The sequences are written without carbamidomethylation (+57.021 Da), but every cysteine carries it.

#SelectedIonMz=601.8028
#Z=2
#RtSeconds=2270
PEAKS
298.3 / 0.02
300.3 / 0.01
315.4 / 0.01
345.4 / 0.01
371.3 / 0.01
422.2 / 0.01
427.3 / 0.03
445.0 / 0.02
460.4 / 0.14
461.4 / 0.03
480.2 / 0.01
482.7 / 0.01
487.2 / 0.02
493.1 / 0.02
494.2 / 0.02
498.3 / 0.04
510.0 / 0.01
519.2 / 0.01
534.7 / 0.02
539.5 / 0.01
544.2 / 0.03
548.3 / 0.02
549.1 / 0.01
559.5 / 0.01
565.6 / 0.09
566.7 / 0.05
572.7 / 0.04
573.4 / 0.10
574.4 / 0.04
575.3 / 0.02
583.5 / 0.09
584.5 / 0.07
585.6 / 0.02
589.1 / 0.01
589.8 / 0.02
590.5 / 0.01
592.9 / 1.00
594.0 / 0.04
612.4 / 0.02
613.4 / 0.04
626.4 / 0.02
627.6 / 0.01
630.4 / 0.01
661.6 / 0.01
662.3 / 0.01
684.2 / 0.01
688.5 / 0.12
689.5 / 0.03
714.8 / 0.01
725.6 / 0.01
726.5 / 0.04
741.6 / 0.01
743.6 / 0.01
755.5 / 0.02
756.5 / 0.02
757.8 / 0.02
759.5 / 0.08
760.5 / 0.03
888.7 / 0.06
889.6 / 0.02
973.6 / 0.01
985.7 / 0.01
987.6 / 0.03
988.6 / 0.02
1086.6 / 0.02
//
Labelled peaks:
- b5, 573.4
- b5 M+1, 574.4
- precursor-H2O++, 592.9
- y4-H2O, 612.4
- y4-NH3, 613.4
- y6, 888.7
- y6 M+1, 889.6
Call: DAQEEWRLR [75%]; anything else [25%]

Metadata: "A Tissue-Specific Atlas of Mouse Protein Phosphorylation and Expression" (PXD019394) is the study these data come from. This sample is of Mus musculus origin. Recorded for this sample: run type: fraction series; material: brain; extract: whole proteome, in-gel tryptic digest; fraction: 6. Digestion enzyme: trypsin. How were the spectra acquired? On LTQ Orbitrap, using CID. Expect fragment mass errors of up to 0.5 m/z.